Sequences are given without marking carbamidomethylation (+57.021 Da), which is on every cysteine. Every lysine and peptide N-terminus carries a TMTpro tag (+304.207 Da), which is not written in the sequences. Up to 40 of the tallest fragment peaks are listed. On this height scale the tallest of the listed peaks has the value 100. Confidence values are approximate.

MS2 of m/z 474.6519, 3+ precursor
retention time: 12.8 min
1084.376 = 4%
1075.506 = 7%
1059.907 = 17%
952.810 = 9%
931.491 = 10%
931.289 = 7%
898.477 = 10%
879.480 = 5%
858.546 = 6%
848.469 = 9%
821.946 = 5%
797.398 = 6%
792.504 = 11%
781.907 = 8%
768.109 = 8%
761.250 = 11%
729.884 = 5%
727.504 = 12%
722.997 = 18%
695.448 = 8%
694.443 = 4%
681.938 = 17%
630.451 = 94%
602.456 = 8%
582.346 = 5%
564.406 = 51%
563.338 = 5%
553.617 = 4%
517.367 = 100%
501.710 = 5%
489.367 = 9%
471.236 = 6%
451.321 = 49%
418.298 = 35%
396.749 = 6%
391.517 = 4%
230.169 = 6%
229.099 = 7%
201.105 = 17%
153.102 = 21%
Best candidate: LVLPMIK - very high, 99%
Theoretical neutral mass: 1420.9337 Da | Mass error: +0.1 ppm | Intensity explained: 66% | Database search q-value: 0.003 | Protein's organism: Homo sapiens | Neutral mass: 1420.934 Da | Order not shown by the fragments: none
Peaks accounted for: 201.105 = int(PM-CO), 229.099 = int(PM), 396.749 = y4++, 418.298 = b1+, 451.321 = y1+, 489.367 = a2+, 517.367 = b2+, 564.406 = y2+, 602.456 = a3+, 630.451 = b3+, 695.448 = y3+, 727.504 = b4+, 792.504 = y4+, 858.546 = b5+

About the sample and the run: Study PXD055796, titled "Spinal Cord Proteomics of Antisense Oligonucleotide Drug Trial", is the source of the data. Biological source: Homo sapiens. The sample: run type: fraction series; material: spinal cord tissue; extract: high-pH reversed-phase peptide fraction; fraction: 56. Protease: trypsin. Mass spectrometer: Orbitrap Astral. Fragmentation method: HCD.